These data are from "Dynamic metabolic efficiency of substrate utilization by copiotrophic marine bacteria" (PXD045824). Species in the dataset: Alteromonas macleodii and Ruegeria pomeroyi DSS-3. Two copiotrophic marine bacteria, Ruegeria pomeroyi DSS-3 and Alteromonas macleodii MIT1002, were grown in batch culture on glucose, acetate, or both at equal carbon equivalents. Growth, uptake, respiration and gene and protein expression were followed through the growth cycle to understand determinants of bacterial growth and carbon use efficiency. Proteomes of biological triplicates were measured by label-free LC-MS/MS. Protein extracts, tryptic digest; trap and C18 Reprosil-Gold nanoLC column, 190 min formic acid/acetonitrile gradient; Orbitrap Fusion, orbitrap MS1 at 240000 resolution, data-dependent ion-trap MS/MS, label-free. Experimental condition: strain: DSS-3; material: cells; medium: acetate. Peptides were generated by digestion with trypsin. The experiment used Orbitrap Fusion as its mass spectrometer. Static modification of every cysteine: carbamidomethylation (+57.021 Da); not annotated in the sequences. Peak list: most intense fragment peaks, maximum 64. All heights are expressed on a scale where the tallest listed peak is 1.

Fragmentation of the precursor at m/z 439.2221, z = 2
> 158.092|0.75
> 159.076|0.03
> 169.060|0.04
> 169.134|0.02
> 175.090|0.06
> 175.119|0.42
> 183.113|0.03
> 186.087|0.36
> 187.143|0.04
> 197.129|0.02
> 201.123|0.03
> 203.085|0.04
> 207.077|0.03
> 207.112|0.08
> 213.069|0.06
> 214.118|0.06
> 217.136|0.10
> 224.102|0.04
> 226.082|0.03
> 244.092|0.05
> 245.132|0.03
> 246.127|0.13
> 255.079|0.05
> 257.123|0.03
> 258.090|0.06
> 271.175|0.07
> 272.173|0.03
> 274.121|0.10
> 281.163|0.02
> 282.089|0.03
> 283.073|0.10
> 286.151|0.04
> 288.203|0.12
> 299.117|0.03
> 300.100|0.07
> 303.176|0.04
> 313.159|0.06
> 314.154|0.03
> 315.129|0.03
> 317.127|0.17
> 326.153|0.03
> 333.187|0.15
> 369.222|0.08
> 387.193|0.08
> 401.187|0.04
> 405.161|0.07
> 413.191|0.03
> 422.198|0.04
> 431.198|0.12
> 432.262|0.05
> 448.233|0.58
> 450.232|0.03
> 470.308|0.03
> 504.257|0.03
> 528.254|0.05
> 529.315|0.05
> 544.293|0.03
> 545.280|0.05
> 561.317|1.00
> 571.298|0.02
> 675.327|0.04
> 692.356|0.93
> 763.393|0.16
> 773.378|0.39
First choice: NAMICIR
Confidence: secure, 99%
PTMs: only the fixed ones; Monoisotopic mass: 876.4310 Da; Precursor mass error: -1.5 ppm; Intensity explained: 70%; Bond coverage: 6 of 6; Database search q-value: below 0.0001; Taxon: Ruegeria pomeroyi; Measured neutral mass: 876.430 Da; Order not fixed by the main ion series: none
Ions assigned: 158.092 (a2+) | 169.060 (b2-NH3+) | 175.090 (AM-CO internal) | 175.119 (y1+) | 186.087 (b2+) | 203.085 (AM internal) | 217.136 (MI-CO internal) | 245.132 (MI internal) | 246.127 (IC-CO internal) | 271.175 (y2-NH3+) | 274.121 (IC internal) | 281.163 (y4++) | 288.203 (y2+) | 299.117 (b3-H2O+) | 300.100 (b3-NH3+) | 317.127 (b3+) | 405.161 (MIC internal) | 448.233 (y3+) | 544.293 (y4-NH3+) | 561.317 (y4+) | 675.327 (y5-NH3+) | 692.356 (y5+) | 763.393 (y6+)